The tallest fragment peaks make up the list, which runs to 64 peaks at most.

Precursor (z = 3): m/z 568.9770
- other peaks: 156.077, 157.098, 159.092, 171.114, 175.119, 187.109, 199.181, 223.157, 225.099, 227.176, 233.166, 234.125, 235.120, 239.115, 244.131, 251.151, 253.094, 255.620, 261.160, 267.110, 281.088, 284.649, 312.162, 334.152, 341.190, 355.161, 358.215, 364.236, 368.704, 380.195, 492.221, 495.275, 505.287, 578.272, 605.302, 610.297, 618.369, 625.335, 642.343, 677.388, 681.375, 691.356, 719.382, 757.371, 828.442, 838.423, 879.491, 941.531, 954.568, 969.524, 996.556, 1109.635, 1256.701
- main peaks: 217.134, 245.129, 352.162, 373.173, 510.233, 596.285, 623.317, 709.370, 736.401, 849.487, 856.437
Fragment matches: 244.131 y2 +D[Dehydrated]K | 373.173 y3 +E | 510.233 y4 +H | 255.620 y4^2+ | 623.317 y5 +L | 312.162 y5^2+ | 736.401 y6 +I | 368.704 y6^2+ | 849.487 y7 +L | 996.556 y8 +F | 1109.635 y9 +L | 1256.701 y10 +F | 677.388 y11^2+ +P | 352.162 b3 +VDH | 596.285 b5 +PF | 709.370 b6 +L | 856.437 b7 +F | 969.524 b8 +L | 355.161 y3-H2O | 492.221 y4-H2O | 605.302 y5-H2O | 719.382 y6-NH3 | 334.152 b3-H2O | 578.272 b5-H2O | 691.356 b6-H2O | 838.423 b7-H2O | 187.109 a2 | 681.375 a6 | 828.442 a7 | 941.531 a8 | 199.181 int LI-CO | 217.134 int PF-CO | 223.157 int LH-CO | 225.099 int DH-CO | 227.176 int LI | 233.166 int FL-CO | 235.120 int HP | 239.115 int HE-CO | 245.129 int PF | 251.151 int LH | 253.094 int DH | 261.160 int FL | 267.110 int HE | 358.215 int PFL | 364.236 int ILH | 380.195 int LHE | 495.275 int HPFL | 618.369 int PFLFL
Candidate sequences: {"VDHPFLFLILHED[Dehydrated]K": "75%", "VDHPFLFLILHE[Dehydrated]DK": "15%"}
Too few site-determining ions to place the modification firmly.

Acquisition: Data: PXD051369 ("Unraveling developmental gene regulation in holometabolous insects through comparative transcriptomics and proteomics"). Species of origin: Bombyx mori. Conditions of this sample: material: whole animal; time: pupa, day 3 post-pupation; stage: pupa. Peptides were produced with trypsin as the protease. Instrument and fragmentation method: Orbitrap Exploris 480, HCD.